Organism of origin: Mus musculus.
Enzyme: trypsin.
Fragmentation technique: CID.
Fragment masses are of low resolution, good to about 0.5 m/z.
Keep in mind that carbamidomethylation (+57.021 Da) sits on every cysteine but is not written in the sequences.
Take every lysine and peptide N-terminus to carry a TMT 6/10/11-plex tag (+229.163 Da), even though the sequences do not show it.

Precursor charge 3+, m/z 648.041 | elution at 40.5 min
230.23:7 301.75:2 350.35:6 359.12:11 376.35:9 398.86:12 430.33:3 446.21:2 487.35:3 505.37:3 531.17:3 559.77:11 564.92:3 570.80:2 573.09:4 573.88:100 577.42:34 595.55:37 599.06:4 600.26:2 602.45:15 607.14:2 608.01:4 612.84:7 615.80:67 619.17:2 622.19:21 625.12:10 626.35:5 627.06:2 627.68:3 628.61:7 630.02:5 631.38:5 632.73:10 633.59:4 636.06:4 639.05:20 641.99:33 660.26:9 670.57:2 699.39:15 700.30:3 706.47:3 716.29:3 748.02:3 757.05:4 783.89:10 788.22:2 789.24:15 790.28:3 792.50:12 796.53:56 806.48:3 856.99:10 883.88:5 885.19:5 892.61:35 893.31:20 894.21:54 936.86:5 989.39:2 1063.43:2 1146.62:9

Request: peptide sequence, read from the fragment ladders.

The precursor has m/z 648.041 and charge 3+, which gives a neutral mass of 1941.101 Da.

For the y series, read from the C-terminus and start from water plus a proton (19.018):
y1 376.35: +357.33 = K(+229.16)
y2 505.37: +129.02 = E
y3 602.45: +97.08 = P
y4 699.39: +96.94 = P
y5 796.53: +97.14 = P
Gap between the last y ion and the whole peptide (MH+): 1145.58 = unidentified residues

b series from the N-terminal end, starting value H+ (1.007):
b1 359.12: +358.11 = E with the terminal +229.16
b2 430.33: +71.21 = A
b3 531.17: +100.84 = T
b4 660.26: +129.09 = E
b5 789.24: +128.98 = E
b6 1146.62: +357.38 = K(+229.16)

So the match is EATEEKPPPEK, and its mass works out to 1941.103 Da.

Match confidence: 99%
Annotation: 350.35 -> y4++; 359.12 -> b1; 376.35 -> y1; 398.86 -> y5++; 430.33 -> b2; 487.35 -> y2-H2O; 505.37 -> y2; 531.17 -> b3; 573.88 -> b6++; 577.42 -> y6++; 602.45 -> y3; 622.19 -> b7++; 641.99 -> y7++; 660.26 -> b4; 699.39 -> y4; 700.30 -> y4 13C; 706.47 -> y8++; 757.05 -> y9++; 789.24 -> b5; 790.28 -> b5 13C; 792.50 -> y10++; 796.53 -> y5; 1146.62 -> b6